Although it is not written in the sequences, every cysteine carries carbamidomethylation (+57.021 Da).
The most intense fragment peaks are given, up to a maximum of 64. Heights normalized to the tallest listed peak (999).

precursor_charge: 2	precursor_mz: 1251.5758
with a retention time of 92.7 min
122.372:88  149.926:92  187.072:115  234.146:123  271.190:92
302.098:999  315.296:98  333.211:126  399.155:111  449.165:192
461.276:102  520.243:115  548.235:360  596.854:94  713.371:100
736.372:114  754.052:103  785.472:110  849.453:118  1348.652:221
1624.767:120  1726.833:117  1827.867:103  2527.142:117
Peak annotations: 234.146 y2 +SK | 333.211 y3 +V | 461.276 y4 +Q | 736.372 y6 +M[+15.9949]Q | 849.453 y7 +L | 1348.652 y12 | 1624.767 y14 +FE | 187.072 b2 +GE | 449.165 b4 +FD | 548.235 b5 +V | 520.243 a5 | 302.098 int. EGD
Interpretation: GEFDVQTTFEGDNNVLM[+15.9949]QQVSK, strong
Calculated mass: 2501.1380 Da | Bond coverage: 10 of 21 | Observed mass: 2501.137 Da | Order not fixed by the main ion series: G1-E2, F3-D4, Q6-T8, F9-E10, G11-V15, M17-Q18, S21-K22

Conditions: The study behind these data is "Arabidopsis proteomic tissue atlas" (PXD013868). The biological material was derived from Arabidopsis thaliana. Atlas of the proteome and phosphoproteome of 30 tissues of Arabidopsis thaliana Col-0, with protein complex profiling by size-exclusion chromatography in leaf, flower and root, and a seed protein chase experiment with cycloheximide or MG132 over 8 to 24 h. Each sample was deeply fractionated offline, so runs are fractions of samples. Sample conditions: strain: Columbia-0; genotype: wild type. Protease: trypsin. The mass spectrometer used was Q Exactive HF, with HCD as the fragmentation method.